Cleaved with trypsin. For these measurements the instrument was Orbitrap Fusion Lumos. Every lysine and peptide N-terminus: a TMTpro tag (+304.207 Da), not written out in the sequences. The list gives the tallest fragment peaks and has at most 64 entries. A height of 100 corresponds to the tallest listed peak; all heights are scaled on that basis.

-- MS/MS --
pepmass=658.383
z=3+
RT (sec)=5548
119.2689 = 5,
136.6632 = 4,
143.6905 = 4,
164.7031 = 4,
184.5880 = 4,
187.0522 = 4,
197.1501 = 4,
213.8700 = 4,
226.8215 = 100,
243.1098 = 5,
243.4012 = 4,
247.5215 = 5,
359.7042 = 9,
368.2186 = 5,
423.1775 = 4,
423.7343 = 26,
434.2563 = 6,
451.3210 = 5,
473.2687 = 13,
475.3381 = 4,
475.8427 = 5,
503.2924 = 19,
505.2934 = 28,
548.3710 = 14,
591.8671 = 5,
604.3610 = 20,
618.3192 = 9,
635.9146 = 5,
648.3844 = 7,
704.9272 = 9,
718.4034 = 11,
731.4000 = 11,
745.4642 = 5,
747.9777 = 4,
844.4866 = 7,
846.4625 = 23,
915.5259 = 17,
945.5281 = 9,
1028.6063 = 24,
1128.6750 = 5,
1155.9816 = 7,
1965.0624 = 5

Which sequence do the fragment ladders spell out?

The uncharged mass of the precursor at m/z 658.383 (3+) is 1972.127 Da.

Take water plus a proton (19.018) as the start and read the y series from the C-terminus:
y ion 503.2924: +484.2746 = a stretch of undetermined residues
y ion 618.3192: +115.0268 = D
y ion 731.4000: +113.0808 = L/I
y ion 844.4866: +113.0866 = L/I
y ion 915.5259: +71.0393 = A
y ion 1028.6063: +113.0804 = L/I
Intact peptide (MH+) less the final y ion: 944.53 = a stretch of undetermined residues

b ladder as read from the N-terminus, with a proton (1.007) as the base:
b1 434.2563: +433.2490 = E with the terminal +304.21
b2 505.2934: +71.0371 = A
b3 604.3610: +99.0676 = V
b4 718.4034: +114.0424 = N
b5 846.4625: +128.0591 = Q
b6 945.5281: +99.0656 = V

Together the steps give EAVNQVLALLD{484.2746}, with each open stretch written as its mass. L is written for L/I.

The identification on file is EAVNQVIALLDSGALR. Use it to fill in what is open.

484.2746: SGALR, 484.276 by calculation
Whole peptide: calculated 1972.128 Da, measured 1972.127.

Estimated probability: 0.99
Matched peaks: [(434.2563, "b1"), (503.2924, "y5"), (505.2934, "b2"), (604.3610, "b3"), (618.3192, "y6"), (718.4034, "b4"), (731.4000, "y7"), (844.4866, "y8"), (846.4625, "b5"), (915.5259, "y9"), (945.5281, "b6"), (1028.6063, "y10")]